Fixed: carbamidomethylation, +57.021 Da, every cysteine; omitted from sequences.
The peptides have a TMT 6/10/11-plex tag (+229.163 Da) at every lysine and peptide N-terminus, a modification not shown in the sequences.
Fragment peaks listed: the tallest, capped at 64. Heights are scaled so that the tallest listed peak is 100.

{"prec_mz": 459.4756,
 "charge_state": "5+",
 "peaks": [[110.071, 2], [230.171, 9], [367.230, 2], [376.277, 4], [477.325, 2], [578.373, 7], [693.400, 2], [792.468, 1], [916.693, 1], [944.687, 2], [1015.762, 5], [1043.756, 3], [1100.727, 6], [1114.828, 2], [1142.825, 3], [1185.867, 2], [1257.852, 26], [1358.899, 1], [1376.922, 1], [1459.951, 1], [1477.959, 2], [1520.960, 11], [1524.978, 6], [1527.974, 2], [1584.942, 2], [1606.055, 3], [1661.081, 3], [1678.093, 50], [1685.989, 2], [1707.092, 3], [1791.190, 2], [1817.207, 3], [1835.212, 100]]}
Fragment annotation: 376.277 [y1] | 1584.942 [y9] | 1685.989 [y10] | 367.230 [b1] | 110.071 [H immonium] | 230.171 [intact tag]
Proposed sequence: HQLTHFKERPQGK, good
Error: -0.3 ppm; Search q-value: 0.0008; Species: Homo sapiens; Precursor neutral mass: 2292.342 Da; Residues whose order the peaks leave open: Q2-L3, H5-G12

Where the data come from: Sample species: Homo sapiens. Conditions of this sample: strain: iPSC line with NKX2-1 GFP and SFTPC tdTomato reporters; material: iPSC-derived alveolar epithelial type 2 cells; genotype: doxycycline-inducible KRAS G12D in AAVS1; extract: whole proteome; tmt mix: doxycycline vs vehicle. enzyme=trypsin. Spectra from Q Exactive HF-X. These are deconvoluted peaks, so an ion of higher charge, the precursor included, can appear at its 1+ m/z.